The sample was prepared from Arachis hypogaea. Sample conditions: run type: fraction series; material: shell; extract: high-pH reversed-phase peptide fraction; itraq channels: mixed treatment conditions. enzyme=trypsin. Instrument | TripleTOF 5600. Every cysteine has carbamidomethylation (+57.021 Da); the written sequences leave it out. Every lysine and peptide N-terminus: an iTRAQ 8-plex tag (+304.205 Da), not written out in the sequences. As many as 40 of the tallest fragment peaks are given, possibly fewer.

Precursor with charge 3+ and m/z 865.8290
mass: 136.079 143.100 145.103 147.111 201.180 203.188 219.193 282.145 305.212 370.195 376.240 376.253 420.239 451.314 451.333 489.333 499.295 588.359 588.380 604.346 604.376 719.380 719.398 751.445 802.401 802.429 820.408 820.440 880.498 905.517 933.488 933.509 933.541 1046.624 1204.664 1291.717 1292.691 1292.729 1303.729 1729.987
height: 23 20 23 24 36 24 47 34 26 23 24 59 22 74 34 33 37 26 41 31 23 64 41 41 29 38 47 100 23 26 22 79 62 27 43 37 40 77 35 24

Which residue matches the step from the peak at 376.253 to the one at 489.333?
The gap is 113.080, which matches leucine or isoleucine (L/I), residue mass 113.084.

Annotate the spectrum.
305.212 -> cleaved tag; 376.253 -> b1; 451.314 -> y1; 489.333 -> b2; 588.380 -> y2; 719.380 -> b4; 751.445 -> y3; 802.429 -> b5-H2O; 820.440 -> b5; 880.498 -> y4; 933.509 -> b6; 1046.624 -> b7; 1204.664 -> b9; 1292.729 -> y8; 1303.729 -> b10

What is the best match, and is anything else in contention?
ALDDTIITGVPTTIEYHK
ID confidence: 0.99
Alternative assignments: none